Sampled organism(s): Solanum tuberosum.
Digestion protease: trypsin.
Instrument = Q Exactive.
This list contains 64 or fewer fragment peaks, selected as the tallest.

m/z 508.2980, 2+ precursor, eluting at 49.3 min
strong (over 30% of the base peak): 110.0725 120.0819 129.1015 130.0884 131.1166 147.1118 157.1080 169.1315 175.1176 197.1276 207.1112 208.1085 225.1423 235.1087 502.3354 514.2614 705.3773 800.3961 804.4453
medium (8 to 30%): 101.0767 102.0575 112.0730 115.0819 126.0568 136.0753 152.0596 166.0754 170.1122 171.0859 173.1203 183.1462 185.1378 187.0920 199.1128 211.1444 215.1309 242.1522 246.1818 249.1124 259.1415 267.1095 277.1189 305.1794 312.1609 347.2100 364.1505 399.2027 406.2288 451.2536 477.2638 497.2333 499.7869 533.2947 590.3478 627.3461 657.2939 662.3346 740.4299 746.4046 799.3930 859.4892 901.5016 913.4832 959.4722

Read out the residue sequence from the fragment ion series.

The neutral mass calculated from the precursor m/z 508.2980 and charge 2+ is 1014.581 Da.

Take water plus a proton (19.018) as the start and read the y series from the C-terminus:
y1 175.1176: +156.0998 = R
y ion 502.3354: +327.2178 = residues not identified by this step
y ion 746.4046: +244.0692 = possibly D + E, or M(+15.99) + P (order not shown)
y ion 859.4892: +113.0846 = L/I
From the final y ion to the whole peptide (MH+): 156.10 = R

The b series goes from the N-terminus, and its starting value is a proton (1.007):
b ion 514.2614: +513.2541 = residues not identified by this step
b ion 627.3461: +113.0847 = L/I
b ion 740.4299: +113.0838 = L/I
From the last b ion up to MH+ less water: 257.15 = possibly E + K, or R + T (order not shown)

b 740.4299 plus y 175.1176 differs from the neutral mass plus two protons by 101.05 = T

These singly charged ions give only part of the sequence: RL{244.0692}LLTR. Each L may be isoleucine.

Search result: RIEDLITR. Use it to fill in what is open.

- ED: calculated 244.070, observed 244.0692
Total: 1014.582 Da calculated, 1014.581 Da from the precursor.

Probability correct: 95%
Peak assignments: 175.1176 = y1+, 502.3354 = y4+, 746.4046 = y6+, 859.4892 = y7+, 514.2614 = b4+, 627.3461 = b5+, 740.4299 = b6+, 157.1080 = y1-H2O+, 259.1415 = y2-NH3+, 497.2333 = b4-NH3+, 499.7869 = precursor-NH3++